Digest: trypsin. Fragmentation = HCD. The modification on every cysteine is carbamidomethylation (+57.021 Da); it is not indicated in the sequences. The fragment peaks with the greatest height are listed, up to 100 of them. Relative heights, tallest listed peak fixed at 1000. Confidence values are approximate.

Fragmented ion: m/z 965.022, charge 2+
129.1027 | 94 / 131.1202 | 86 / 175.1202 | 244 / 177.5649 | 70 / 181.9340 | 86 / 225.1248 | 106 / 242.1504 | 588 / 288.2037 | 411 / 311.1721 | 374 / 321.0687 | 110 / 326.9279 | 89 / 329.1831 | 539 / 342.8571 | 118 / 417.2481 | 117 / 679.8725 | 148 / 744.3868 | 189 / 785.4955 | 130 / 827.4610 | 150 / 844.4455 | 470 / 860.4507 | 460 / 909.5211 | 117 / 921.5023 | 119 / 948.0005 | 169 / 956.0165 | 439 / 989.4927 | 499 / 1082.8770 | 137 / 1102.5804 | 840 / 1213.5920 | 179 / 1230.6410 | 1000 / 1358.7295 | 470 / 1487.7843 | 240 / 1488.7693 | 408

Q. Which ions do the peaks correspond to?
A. [(175.12, "y1"), (288.20, "y2"), (417.25, "y3"), (860.45, "y7"), (989.49, "y8"), (1102.58, "y9"), (1230.64, "y10"), (1358.73, "y11"), (679.87, "y11^2"), (1487.78, "y12"), (744.39, "y12^2"), (844.45, "y14^2"), (242.15, "b2"), (329.18, "b3"), (827.46, "b7"), (1213.59, "y10-NH3"), (225.12, "b2-NH3"), (311.17, "b3-H2O"), (956.02, "parent-H2O^2")]

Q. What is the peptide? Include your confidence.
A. {"LQSIEKQLESNEIEIR": 0.99}